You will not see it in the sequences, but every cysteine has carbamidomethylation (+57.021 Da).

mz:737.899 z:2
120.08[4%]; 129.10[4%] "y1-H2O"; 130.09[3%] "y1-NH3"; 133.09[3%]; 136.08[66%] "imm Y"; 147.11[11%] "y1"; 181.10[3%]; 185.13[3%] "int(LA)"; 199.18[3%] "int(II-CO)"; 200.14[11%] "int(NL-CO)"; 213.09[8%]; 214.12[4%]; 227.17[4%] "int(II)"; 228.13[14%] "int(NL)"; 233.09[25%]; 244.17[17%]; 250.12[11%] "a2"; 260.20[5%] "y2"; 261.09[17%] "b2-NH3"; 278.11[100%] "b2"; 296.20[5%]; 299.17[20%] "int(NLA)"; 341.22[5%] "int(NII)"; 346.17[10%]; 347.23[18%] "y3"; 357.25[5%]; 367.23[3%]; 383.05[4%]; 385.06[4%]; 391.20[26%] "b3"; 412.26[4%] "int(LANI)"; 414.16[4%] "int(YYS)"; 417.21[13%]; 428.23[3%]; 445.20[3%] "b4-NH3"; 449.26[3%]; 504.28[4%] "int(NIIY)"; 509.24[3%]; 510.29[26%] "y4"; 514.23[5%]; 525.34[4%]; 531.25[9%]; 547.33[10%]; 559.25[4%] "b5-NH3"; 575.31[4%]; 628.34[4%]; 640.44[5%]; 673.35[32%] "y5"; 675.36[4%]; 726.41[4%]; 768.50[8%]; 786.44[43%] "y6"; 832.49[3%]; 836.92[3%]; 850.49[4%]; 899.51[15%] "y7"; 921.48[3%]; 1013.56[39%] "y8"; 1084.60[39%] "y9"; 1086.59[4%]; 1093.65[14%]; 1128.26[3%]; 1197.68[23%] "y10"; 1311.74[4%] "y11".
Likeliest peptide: YNLANIIYYSLK
How sure: firm, 99%
Modified residues: none; Calculated mass: 1473.7868 Da; Bonds covered: 11 of 11; Protein's organism: Homo sapiens; Observed mass: 1473.783 Da; Order not fixed by the main ion series: none

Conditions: Species: Homo sapiens. Sample conditions: run type: fraction series; strain: HEK293; material: cells; fraction: 22. Fragmentation: HCD.